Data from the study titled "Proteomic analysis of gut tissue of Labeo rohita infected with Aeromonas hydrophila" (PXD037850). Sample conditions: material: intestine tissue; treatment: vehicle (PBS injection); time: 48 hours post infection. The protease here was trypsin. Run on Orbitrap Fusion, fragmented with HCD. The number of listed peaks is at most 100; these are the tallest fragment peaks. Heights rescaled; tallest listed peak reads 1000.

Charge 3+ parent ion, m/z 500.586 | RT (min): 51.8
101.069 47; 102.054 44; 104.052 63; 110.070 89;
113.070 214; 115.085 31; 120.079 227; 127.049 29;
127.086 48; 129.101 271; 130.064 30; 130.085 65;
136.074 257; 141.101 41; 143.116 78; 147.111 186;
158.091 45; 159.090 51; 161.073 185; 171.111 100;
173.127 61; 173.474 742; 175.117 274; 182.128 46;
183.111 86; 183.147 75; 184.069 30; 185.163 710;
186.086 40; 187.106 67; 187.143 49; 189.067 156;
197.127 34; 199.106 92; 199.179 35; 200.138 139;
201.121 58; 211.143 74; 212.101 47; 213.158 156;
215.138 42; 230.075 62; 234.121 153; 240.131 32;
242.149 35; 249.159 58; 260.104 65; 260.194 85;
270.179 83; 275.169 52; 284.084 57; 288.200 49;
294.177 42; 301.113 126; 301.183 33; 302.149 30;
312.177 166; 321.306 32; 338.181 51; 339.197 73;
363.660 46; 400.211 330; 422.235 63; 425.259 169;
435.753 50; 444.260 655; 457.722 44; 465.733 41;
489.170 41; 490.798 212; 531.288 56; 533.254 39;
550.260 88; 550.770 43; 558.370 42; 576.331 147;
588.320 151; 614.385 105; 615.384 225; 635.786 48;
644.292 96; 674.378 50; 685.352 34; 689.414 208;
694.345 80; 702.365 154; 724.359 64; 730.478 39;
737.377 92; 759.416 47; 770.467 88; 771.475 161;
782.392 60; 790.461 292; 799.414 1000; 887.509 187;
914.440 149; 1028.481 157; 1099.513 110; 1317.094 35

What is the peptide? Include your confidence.
VLGMANDPNYLHR (very strong)

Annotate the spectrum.
104.052 imm M | 110.070 imm H | 136.074 imm Y | 158.091 y1-NH3 | 175.117 y1 | 185.163 a2 | 213.158 b2 | 260.104 GMA internal | 270.179 b3 | 301.113 AND internal | 302.149 LGM internal | 312.177 y2 | 400.211 y6 2+ | 425.259 y3 | 457.722 y7 2+ | 550.260 y9 2+ | 588.320 y4 | 635.786 y11-NH3 2+ | 644.292 y11 2+ | 702.365 y5 | 782.392 y6-NH3 | 799.414 y6 | 914.440 y7 | 1028.481 y8 | 1099.513 y9
Apparently also in the isolation window: IPTISTQLK/2 at m/z 500.81, with 147.111 y1 | 211.143 b2 | 260.194 y2 | 576.331 y5 | 689.414 y6 | 790.461 y7 | 887.509 y8